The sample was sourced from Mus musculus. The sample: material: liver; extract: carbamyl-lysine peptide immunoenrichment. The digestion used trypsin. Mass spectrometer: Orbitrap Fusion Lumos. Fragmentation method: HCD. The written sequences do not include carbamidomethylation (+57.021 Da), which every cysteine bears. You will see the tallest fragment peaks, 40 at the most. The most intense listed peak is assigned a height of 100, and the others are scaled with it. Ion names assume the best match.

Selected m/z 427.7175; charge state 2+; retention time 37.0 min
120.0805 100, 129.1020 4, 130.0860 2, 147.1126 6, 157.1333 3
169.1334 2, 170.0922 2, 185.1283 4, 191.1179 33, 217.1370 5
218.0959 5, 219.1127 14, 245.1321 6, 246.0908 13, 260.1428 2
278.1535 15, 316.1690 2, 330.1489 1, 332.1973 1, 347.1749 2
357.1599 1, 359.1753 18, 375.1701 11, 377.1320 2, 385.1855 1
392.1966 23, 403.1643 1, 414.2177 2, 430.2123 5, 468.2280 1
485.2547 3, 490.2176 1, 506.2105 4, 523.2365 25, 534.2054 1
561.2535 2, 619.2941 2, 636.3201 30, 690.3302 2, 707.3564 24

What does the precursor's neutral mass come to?
853.420 Da, the result of (m/z minus 1.00728) times 2.

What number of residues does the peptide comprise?
Peptide length = 7 residues.

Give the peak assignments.
- 120.0805: Imm-F
- 129.1020: y1-H2O+
- 130.0860: y1-NH3+
- 147.1126: y1+
- 157.1333: internal-AL-CO
- 185.1283: internal-AL
- 191.1179: a2+
- 217.1370: internal-LM-CO
- 218.0959: internal-MN-CO
- 219.1127: b2+
- 245.1321: internal-LM
- 246.0908: internal-MN
- 260.1428: y2-H2O+
- 278.1535: y2+
- 316.1690: internal-ALM
- 332.1973: b3+
- 359.1753: internal-LMN
- 375.1701: y3-NH3+
- 377.1320: internal-MNM
- 392.1966: y3+
- 430.2123: internal-ALMN
- 490.2176: internal-LMNM
- 506.2105: y4-NH3+
- 523.2365: y4+
- 619.2941: y5-NH3+
- 636.3201: y5+
- 690.3302: y6-NH3+
- 707.3564: y6+

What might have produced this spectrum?
FALMNMK
Match probability: 99%

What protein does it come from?
Cytochrome P450 3A11 (Cyp3a11, Q64459), residues 448 to 454; the same sequence is also encoded elsewhere (other genes: 2).

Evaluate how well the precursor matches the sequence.
The expected m/z is 427.7168, making the error +1.7 ppm.

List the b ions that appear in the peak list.
b2 and b3.

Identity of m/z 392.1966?
That peak, m/z 392.1966, is y3+: the last 3 residues (NMK), charge 1+.